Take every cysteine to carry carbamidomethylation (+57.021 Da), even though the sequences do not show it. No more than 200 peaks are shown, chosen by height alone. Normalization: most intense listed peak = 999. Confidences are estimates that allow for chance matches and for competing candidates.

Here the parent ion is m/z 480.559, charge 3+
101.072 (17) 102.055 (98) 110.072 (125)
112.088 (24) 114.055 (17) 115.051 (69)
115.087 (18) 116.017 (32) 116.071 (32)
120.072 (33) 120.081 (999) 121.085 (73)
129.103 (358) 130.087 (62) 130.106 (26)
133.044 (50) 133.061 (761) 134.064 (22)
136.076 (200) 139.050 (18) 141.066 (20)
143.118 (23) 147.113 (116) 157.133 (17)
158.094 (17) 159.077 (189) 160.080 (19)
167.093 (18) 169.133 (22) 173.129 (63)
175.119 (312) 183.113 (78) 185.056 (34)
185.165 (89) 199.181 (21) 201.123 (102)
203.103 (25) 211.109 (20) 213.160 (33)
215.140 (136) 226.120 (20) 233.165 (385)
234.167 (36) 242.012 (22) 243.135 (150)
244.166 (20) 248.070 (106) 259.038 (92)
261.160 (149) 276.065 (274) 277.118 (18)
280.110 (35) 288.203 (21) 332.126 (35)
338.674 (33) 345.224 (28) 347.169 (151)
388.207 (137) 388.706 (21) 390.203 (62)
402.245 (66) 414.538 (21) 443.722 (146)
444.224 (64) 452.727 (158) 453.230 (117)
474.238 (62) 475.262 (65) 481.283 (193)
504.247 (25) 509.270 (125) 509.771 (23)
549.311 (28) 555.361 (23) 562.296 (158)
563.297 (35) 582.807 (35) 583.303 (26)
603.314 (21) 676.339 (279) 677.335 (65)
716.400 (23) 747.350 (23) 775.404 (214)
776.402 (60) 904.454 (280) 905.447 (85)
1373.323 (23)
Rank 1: DCFIEVNSKGDR (almost certain, 99%)
Mods: only the fixed ones
Chemical formula: C59H94N18O22S
Calculated monoisotopic mass: 1438.6511 Da
Matched intensity: 58%
Cleavages seen: 9 of 11
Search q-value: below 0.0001
Source protein: Disintegrin and metalloproteinase domain-containing protein 9 (Adam9, Q61072)
Residues: 538-549
Taxon: Mus musculus
Observed mass: 1438.655 Da
Order taken from the database: D1-C2, G10-D11
Peak annotations:
175.119,y1
347.169,y3
475.262,y4
562.296,y5
676.339,y6
338.674,y6(2+)
775.404,y7
388.207,y7(2+)
904.454,y8
452.727,y8(2+)
509.270,y9(2+)
582.807,y10(2+)
276.065,b2
158.094,y1-NH3
443.722,y8-H2O(2+)
248.070,a2
215.140,internal-IE-CO
233.165,internal-FI-CO
243.135,internal-IE
261.160,internal-FI
390.203,internal-FIE
102.055,immonium E
112.088,immonium R-NH3
120.081,immonium F
133.044,immonium C(cam)
121.085,immonium F isotope
234.167,internal-FI-CO isotope
388.706,y7(2+) isotope
444.224,y8-H2O(2+) isotope
453.230,y8(2+) isotope
509.771,y9(2+) isotope
563.297,y5 isotope
583.303,y10(2+) isotope
776.402,y7 isotope

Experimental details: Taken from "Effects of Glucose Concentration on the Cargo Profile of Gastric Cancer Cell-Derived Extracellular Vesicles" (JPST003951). Sample: Mus musculus. The sample: strain: GAN-KP gastric cancer cells; material: extracellular vesicles from conditioned medium. enzyme=trypsin. MS/MS acquired on Q Exactive.